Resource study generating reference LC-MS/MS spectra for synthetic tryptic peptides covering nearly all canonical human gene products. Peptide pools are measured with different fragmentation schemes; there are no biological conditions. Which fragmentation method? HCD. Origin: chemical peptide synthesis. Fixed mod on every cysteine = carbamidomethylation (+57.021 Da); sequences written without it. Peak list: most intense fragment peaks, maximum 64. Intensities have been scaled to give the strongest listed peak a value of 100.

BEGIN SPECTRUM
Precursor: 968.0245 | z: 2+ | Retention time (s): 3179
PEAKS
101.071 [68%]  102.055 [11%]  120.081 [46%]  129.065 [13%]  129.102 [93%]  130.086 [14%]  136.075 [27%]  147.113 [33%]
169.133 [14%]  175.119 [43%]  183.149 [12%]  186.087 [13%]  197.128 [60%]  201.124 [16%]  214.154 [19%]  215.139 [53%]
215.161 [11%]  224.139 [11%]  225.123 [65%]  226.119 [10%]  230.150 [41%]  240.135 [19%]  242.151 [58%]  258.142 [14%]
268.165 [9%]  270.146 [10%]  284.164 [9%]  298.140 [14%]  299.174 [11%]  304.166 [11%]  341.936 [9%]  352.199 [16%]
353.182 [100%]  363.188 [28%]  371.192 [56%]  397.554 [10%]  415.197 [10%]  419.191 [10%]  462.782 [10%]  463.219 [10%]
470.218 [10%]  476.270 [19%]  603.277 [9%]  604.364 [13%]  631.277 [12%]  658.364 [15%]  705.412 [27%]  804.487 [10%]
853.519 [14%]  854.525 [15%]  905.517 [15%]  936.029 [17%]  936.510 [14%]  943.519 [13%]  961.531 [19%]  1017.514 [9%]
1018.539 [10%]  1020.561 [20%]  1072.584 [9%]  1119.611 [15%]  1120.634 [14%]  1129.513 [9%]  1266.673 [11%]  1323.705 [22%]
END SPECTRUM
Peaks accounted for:
- 147.113: y1 +K
- 363.188: y3 +SE
- 476.270: y4 +L
- 604.364: y5 +K
- 705.412: y6 +T
- 804.487: y7 +V
- 905.517: y8 +T
- 1020.561: y9 +D
- 1119.611: y10 +V
- 1266.673: y11 +F
- 1323.705: y12 +G
- 371.192: b3 +ELQ
- 129.102: y1-H2O
- 130.086: y1-NH3
- 258.142: y2-H2O
- 225.123: b2-H2O
- 353.182: b3-H2O
- 102.055: a1
- 215.139: a2
- 304.166: int. GFV
- 419.191: int. GFVD
- 463.219: int. FVDT
- 101.071: Q immonium
- 120.081: F immonium
Interpretation: ELQLQGFVDTVTKLSEK
Confidence: confident
Modified residues: none
Elemental formula: C86H143N21O29
Calculated monoisotopic mass: 1934.0361 Da
Error: -0.8 ppm
Observed mass: 1934.034 Da